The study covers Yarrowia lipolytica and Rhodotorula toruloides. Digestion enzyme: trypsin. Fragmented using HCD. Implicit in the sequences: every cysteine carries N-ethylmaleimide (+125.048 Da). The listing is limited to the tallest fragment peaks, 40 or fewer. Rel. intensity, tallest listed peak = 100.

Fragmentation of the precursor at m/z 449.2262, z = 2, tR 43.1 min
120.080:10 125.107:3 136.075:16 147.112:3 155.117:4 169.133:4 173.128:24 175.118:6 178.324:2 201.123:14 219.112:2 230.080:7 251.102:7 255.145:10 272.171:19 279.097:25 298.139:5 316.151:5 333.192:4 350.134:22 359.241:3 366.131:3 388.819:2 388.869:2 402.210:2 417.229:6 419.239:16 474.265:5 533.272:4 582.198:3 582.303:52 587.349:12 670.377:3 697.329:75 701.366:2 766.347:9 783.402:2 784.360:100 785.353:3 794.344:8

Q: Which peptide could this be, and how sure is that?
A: LSDYFPR (prob. 99%)

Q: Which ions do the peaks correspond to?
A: imm. F = 120.080, imm. Y = 136.075, a(2) = 173.128, y(1) = 175.118, b(2) = 201.123, internal-DY-CO = 251.102, y(2)-NH3 = 255.145, y(2) = 272.171, internal-DY = 279.097, b(3)-H2O = 298.139, b(3) = 316.151, internal-SDY = 366.131, y(3)-NH3 = 402.210, y(3) = 419.239, y(4) = 582.303, y(5) = 697.329, y(6)-H2O = 766.347, y(6) = 784.360

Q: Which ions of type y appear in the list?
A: y1, y2, y3, y4, y5 and y6.

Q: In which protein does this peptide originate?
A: quinol--cytochrome-c reductase (RHTO0S_01e16226g, A0A061AGC8, Rhodotorula toruloides), residues 160 to 166; it is shared, with other genes numbering 2.